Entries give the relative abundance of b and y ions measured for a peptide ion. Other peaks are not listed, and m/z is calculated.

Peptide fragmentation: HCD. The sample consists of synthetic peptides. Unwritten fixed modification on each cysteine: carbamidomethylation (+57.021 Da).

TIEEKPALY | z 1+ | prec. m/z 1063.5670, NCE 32
182.081 [58] [y1+]  215.139 [999] [b2+]
295.165 [244] [y2+]  344.182 [999] [b3+]
366.202 [58] [y3+]  463.255 [685] [y4+]
473.224 [720] [b4+]  591.350 [500] [y5+]
601.319 [256] [b5+]  698.372 [221] [b6+]
720.393 [128] [y6+]  769.409 [197] [b7+]
849.435 [81] [y7+]  882.493 [302] [b8+]

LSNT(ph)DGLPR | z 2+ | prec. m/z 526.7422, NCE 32
175.119 [250] [y1+]  201.123 [260] [b2+]
272.172 [789] [y2+]  315.166 [60] [b3+]
385.256 [110] [y3+]  426.684 [60] [y7++]
442.277 [999] [y4+]  470.200 [130] [y8++]
557.304 [490] [y5+]  738.318 [90] [y6+]
852.361 [270] [y7+]  939.393 [360] [y8+]

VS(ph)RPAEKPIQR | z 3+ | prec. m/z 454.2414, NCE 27
175.119 [40] [y1+]  257.161 [669] [y4++]
303.178 [70] [y2+]  321.208 [70] [y5++]
416.262 [150] [y3+]  469.775 [70] [y8++]
513.314 [999] [y4+]  641.409 [30] [y5+]
938.542 [40] [y8+]

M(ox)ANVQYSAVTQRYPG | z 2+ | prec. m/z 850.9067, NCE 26
173.092 [300] [y2+]  219.080 [569] [b2+]
333.123 [430] [b3+]  336.155 [110] [y3+]
432.191 [669] [b4+]  492.257 [220] [y4+]
560.250 [250] [b5+]  620.315 [210] [y5+]
635.315 [30] [y11++]  683.333 [150] [b12++]
721.363 [809] [y6+]  723.313 [160] [b6+]
764.864 [280] [b13++]  810.345 [40] [b7+]
813.391 [20] [b14++]  820.431 [330] [y7+]
881.382 [80] [b8+]  891.468 [310] [y8+]
978.500 [859] [y9+]  980.451 [100] [b9+]
1081.498 [20] [b10+]  1141.564 [999] [y10+]
1269.622 [919] [y11+]  1365.658 [80] [b12+]
1368.691 [270] [y12+]  1482.734 [130] [y13+]
1528.721 [100] [b13+]

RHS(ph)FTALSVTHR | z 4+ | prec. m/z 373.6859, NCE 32
147.587 [80] [b2++]  156.593 [130] [y2++]
175.119 [579] [y1+]  207.116 [120] [y3++]
256.651 [40] [y4++]  294.167 [360] [b2+]
300.167 [40] [y5++]  304.621 [20] [b4++]
312.178 [400] [y2+]  355.145 [80] [b5++]
356.709 [40] [y6++]  390.663 [60] [b6++]
413.226 [999] [y3+]  512.294 [210] [y4+]
599.326 [430] [y5+]  712.410 [70] [y6+]
780.319 [70] [b6+]  783.447 [40] [y7+]

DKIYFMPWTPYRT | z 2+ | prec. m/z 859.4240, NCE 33
244.129 [480] [b2+]  276.167 [20] [y2+]
357.213 [400] [b3+]  439.230 [20] [y3+]
460.735 [20] [y7++]  520.277 [130] [b4+]
526.255 [20] [y8++]  536.283 [230] [y4+]
637.330 [80] [y5+]  667.345 [80] [b5+]
798.385 [90] [b6+]  823.410 [60] [y6+]
920.462 [999] [y7+]  1051.503 [350] [y8+]
1198.571 [380] [y9+]  1361.635 [230] [y10+]
1474.719 [10] [y11+]

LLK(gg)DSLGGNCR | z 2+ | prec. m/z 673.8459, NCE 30
175.119 [30] [y1+]  227.175 [80] [b2+]
335.150 [40] [y2+]  449.193 [30] [y3+]
469.313 [300] [b3+]  506.214 [130] [y4+]
560.762 [609] [y9++]  563.235 [599] [y5+]
584.340 [50] [b4+]  617.304 [290] [y10++]
671.372 [40] [b5+]  676.320 [200] [y6+]
763.352 [529] [y7+]  784.456 [50] [b6+]
841.478 [20] [b7+]  878.378 [999] [y8+]
1120.516 [440] [y9+]  1233.600 [20] [y10+]

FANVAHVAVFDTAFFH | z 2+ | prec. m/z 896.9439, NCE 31
156.077 [999] [y1+]  219.113 [80] [b2+]
303.145 [490] [y2+]  333.156 [340] [b3+]
432.224 [80] [b4+]  450.214 [190] [y3+]
503.261 [70] [b5+]  521.251 [80] [y4+]
622.298 [120] [y5+]  636.822 [110] [b12++]
640.320 [330] [b6+]  645.817 [100] [y11++]
739.389 [290] [b7+]  810.426 [180] [b8+]
884.394 [140] [y7+]  909.494 [200] [b9+]
983.462 [100] [y8+]  1054.499 [270] [y9+]
1153.568 [140] [y10+]  1171.589 [130] [b11+]
1272.637 [90] [b12+]  1290.627 [140] [y11+]
1361.664 [120] [y12+]  1490.743 [120] [b14+]
1637.811 [120] [b15+]

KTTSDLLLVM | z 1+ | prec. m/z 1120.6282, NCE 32
230.150 [50] [b2+]  249.127 [20] [y2+]
331.198 [50] [b3+]  418.230 [60] [b4+]
533.257 [480] [b5+]  646.341 [569] [b6+]
759.425 [999] [b7+]  872.509 [829] [b8+]
971.577 [470] [b9+]

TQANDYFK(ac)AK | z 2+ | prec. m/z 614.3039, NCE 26
147.113 [40] [y1+]  218.150 [80] [y2+]
230.114 [659] [b2+]  301.151 [140] [b3+]
388.255 [110] [y3+]  415.194 [20] [b4+]
530.221 [20] [b5+]  535.324 [150] [y4+]
563.780 [40] [y9++]  693.284 [10] [b6+]
698.387 [160] [y5+]  813.414 [120] [y6+]
927.457 [300] [y7+]  998.494 [999] [y8+]

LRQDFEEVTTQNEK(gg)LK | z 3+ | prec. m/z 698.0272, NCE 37
147.113 [150] [y1+]  260.197 [60] [y2+]
270.192 [40] [b2+]  395.198 [60] [b6++]
459.719 [40] [b7++]  502.335 [150] [y3+]
513.278 [330] [b4+]  559.777 [40] [b9++]
631.377 [100] [y4+]  660.346 [250] [b5+]
745.420 [240] [y5+]  789.389 [460] [b6+]
790.402 [130] [y12++]  873.479 [120] [y6+]
918.432 [999] [b7+]  974.527 [160] [y7+]
1017.500 [160] [b8+]  1075.574 [190] [y8+]
1118.548 [40] [b9+]

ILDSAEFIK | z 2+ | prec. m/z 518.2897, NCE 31
147.113 [170] [y1+]  227.175 [180] [b2+]
260.197 [170] [y2+]  342.202 [30] [b3+]
407.265 [110] [y3+]  536.308 [60] [y4+]
607.345 [40] [y5+]  694.377 [180] [y6+]
776.383 [10] [b7+]  809.404 [999] [y7+]
922.488 [440] [y8+]

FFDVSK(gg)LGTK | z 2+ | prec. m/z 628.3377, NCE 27
147.113 [30] [y1+]  248.160 [40] [y2+]
295.144 [270] [b2+]  305.182 [130] [y3+]
410.171 [440] [b3+]  418.266 [110] [y4+]
423.756 [20] [y7++]  509.239 [50] [b4+]
554.803 [170] [y9++]  596.271 [20] [b5+]
660.404 [110] [y5+]  747.436 [549] [y6+]
838.409 [20] [b6+]  846.504 [260] [y7+]
951.493 [50] [b7+]  961.531 [999] [y8+]
1008.515 [20] [b8+]  1108.600 [120] [y9+]

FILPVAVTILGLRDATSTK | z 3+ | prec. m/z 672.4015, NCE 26
261.160 [280] [b2+]  374.244 [70] [b3+]
638.367 [20] [y12++]  687.901 [30] [y13++]
723.420 [80] [y14++]  772.954 [50] [y15++]
821.480 [999] [y16++]  878.022 [420] [y17++]
934.564 [20] [y18++]